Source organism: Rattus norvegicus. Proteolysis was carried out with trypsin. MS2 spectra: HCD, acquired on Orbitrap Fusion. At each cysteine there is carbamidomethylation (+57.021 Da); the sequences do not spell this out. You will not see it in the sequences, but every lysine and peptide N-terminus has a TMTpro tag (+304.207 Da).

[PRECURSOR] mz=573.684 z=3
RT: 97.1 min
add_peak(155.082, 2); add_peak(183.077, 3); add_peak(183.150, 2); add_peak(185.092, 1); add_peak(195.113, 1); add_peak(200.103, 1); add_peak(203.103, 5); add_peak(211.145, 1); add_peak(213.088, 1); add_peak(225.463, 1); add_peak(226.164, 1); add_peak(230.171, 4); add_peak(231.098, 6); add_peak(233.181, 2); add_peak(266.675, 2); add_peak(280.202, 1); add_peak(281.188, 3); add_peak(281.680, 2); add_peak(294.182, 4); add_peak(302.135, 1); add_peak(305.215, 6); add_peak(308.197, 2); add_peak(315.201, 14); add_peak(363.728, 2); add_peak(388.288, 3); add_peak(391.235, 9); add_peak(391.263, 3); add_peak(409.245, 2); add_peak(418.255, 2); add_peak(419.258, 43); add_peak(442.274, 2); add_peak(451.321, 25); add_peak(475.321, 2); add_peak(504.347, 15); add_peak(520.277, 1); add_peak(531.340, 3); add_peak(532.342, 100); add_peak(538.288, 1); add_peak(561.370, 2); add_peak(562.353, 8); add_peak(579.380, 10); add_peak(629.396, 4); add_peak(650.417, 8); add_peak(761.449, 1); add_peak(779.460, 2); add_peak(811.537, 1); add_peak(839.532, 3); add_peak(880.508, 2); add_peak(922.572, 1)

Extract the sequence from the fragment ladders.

Precursor m/z = 573.684, charge = 3+, neutral mass = 1718.030 Da.

Beginning at water plus a proton (19.018), read the y ions from the C-terminus:
y1 451.321: +432.303 = K(+304.21)
y2 579.380: +128.059 = Q
y3 650.417: +71.037 = A
y4 779.460: +129.043 = E
y5 880.508: +101.048 = T
The last y ion falls 838.53 short of MH+, which corresponds to a gap that this step does not resolve

We read the b series from the N-terminus, starting from a proton (1.007):
b1 419.258: +418.251 = N with the terminal +304.21
b2 532.342: +113.084 = L/I
b3 629.396: +97.054 = P
b5 839.532: +210.136 = perhaps L/I + P (order unknown)

These steps get as far as NLP<210.136>TEAQK, leaving the gaps open. L stands for leucine or isoleucine, which have the same mass.

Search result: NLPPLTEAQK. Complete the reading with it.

210.136: PL, 210.137 by calculation
Its calculated mass is 1718.022 Da, and the precursor gives 1718.030.

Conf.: almost certain, 99%
Ion assignments: 183.15 [int(LP-CO)], 195.11 [int(PP)], 200.10 [int(AQ)], 203.10 [int(TE-CO)], 211.15 [int(LP)], 213.09 [int(TE-H2O)], 226.16 [y1++], 231.10 [int(TE)], 281.68 [y2-NH3++], 302.14 [int(TEA)], 305.22 [tag ion], 308.20 [int(LPP)], 391.26 [a1], 409.25 [int(PPLT)], 419.26 [b1], 451.32 [y1], 504.35 [a2], 532.34 [b2], 538.29 [int(PPLTE)], 561.37 [y2-H2O], 562.35 [y2-NH3], 579.38 [y2], 629.40 [b3], 650.42 [y3], 761.45 [y4-H2O], 779.46 [y4], 811.54 [a5], 839.53 [b5], 880.51 [y5], 922.57 [b6-H2O]